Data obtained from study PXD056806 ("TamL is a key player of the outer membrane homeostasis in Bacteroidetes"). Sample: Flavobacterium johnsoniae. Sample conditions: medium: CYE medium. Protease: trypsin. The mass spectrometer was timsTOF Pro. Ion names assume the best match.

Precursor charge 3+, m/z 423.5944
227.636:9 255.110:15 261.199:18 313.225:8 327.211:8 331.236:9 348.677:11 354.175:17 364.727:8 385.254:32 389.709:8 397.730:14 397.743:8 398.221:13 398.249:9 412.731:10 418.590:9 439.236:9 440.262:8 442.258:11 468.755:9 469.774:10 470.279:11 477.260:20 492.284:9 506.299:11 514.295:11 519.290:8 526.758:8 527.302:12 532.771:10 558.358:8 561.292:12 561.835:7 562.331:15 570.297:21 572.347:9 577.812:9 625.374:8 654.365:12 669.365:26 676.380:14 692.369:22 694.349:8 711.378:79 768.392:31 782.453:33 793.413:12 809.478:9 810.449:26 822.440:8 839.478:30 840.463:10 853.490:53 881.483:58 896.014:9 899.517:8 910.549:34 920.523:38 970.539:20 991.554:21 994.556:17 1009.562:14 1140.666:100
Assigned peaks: 331.236 -> y3, 469.774 -> b8++, 470.279 -> b8++ M+1, 514.295 -> y9++, 558.358 -> y5, 561.835 -> b10++, 562.331 -> y10-NH3++, 822.440 -> b7-NH3, 839.478 -> b7, 920.523 -> b8-H2O, 991.554 -> b9-H2O, 1009.562 -> b9, 1140.666 -> y10
Rank 1: KLDRPTQVALK
Assignment confidence: 0.80
Next best: KLDRPTQVAIK 0.15
The sequence fits with Ile and with Leu.
Measured neutral mass: 1267.761 Da